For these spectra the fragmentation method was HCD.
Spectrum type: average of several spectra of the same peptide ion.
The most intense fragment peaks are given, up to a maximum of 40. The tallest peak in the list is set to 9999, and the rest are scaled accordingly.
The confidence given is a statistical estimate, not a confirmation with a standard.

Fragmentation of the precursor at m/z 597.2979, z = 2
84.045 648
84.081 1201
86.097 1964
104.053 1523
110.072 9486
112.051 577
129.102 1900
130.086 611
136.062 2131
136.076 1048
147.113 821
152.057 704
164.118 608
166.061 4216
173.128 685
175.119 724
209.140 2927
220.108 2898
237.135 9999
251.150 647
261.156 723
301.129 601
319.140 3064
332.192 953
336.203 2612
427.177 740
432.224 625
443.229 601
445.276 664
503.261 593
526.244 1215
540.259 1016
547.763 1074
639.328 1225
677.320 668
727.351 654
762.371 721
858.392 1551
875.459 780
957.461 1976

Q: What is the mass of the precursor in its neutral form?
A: From (m/z − 1.00728) × 2 we get 1192.581 Da.

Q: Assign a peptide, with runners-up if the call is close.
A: VHVMSHALHY (prob. 99%)

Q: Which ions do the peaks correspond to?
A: 319.140 y2; 432.224 y3; 503.261 y4; 727.351 y6; 858.392 y7; 957.461 y8; 547.763 y9 2+; 237.135 b2; 336.203 b3; 762.371 b7; 875.459 b8; 301.129 y2-H2O; 209.140 a2; 251.150 int(LH); 427.177 int(MSHA); 86.097 imm L/I; 104.053 imm M; 110.072 imm H; 136.076 imm Y

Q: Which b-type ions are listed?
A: b2, b3, b7 and b8.

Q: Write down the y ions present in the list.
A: y2, y3, y4, y6, y7, y8 and y9.

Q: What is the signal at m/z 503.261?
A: m/z 503.261 is identified as y4, representing the last 4 residues (ALHY), charge 1+.